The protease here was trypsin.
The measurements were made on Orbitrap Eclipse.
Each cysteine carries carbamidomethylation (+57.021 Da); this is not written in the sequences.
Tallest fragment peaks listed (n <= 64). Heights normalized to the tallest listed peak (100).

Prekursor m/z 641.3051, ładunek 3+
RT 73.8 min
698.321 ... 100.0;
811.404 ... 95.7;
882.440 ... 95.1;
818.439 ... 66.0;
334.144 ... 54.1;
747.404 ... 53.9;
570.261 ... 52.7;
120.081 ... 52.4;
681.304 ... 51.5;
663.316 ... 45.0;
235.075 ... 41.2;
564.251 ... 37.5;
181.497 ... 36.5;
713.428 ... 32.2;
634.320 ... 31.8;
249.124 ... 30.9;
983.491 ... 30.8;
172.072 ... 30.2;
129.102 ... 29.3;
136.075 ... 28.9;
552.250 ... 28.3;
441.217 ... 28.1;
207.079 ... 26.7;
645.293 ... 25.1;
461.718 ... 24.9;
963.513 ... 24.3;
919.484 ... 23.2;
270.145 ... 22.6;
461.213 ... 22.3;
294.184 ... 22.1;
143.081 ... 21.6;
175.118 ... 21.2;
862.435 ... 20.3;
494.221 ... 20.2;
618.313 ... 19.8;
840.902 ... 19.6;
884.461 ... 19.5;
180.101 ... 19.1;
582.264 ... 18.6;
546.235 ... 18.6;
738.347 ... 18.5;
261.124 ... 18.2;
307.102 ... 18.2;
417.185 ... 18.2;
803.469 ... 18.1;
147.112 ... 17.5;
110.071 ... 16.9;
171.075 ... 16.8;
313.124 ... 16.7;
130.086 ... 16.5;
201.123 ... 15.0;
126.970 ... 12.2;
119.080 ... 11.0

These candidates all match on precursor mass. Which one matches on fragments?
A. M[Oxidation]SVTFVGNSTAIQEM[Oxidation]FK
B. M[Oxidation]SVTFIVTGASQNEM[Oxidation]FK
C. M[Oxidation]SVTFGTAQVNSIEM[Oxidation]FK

M[Oxidation]SVTFVGNSTAIQEM[Oxidation]FK, labeled A.

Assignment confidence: very high
Ion assignments: 147.11 y1; 294.18 y2; 441.22 y3; 570.26 y4; 698.32 y5; 811.40 y6; 882.44 y7; 983.49 y8; 235.08 b2; 334.14 b3; 582.26 b5; 738.35 b7; 129.10 y1-H2O; 130.09 y1-NH3; 552.25 y4-H2O; 634.32 y5-CH4SO; 747.40 y6-CH4SO; 818.44 y7-CH4SO; 171.08 b2-CH4SO; 270.15 b3-CH4SO; 417.19 b4-H2O; 564.25 b5-H2O; 663.32 b6-H2O; 207.08 a2; 172.07 int(GN); 201.12 int(VT); 249.12 int(TF); 120.08 imm(F)